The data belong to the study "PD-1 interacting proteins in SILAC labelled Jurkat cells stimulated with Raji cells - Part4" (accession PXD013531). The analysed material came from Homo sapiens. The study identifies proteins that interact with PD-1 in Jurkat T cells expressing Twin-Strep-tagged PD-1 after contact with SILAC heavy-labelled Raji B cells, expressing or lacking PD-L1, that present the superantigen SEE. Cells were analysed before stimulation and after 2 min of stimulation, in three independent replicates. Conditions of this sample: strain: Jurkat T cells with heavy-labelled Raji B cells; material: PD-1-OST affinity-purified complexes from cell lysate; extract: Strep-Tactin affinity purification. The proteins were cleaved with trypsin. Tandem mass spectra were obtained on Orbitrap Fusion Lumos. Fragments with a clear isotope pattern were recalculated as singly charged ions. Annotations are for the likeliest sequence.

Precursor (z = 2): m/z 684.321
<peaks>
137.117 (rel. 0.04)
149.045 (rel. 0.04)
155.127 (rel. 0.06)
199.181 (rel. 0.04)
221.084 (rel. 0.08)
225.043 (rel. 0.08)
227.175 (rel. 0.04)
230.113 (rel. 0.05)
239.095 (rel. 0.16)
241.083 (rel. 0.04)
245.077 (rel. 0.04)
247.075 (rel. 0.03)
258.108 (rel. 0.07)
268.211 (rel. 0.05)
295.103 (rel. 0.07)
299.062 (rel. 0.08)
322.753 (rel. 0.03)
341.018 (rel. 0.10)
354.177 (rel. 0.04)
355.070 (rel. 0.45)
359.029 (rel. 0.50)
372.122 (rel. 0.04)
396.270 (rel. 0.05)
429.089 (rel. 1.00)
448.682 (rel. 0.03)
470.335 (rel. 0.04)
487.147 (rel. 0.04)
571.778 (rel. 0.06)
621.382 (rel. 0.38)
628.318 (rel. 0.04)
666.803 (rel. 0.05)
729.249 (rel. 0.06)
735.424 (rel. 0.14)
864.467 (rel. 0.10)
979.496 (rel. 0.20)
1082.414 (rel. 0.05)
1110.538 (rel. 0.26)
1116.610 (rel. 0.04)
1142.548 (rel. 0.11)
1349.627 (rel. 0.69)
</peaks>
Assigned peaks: y5 = 621.382; y9 = 1110.538; y8 = 979.496; y6 = 735.424; y7 = 864.467; b2 = 258.108; b6-H2O = 729.249; y1 = 155.127; b9-H2O = 1082.414; a2 = 230.113; y3 = 396.270; y2 = 268.211; int. PQQ = 354.177; b3-NH3 = 372.122; b4-NH3 = 487.147; b2-NH3 = 241.083; y1-H2O = 137.117
Top hit: QEMDENPQQLK(+8)
Est. probability: 0.99
Chemical formula: C49[13C]6H90N14[15N]2O22S | Calculated mass: 1366.6278 Da | Matched intensity: 31% | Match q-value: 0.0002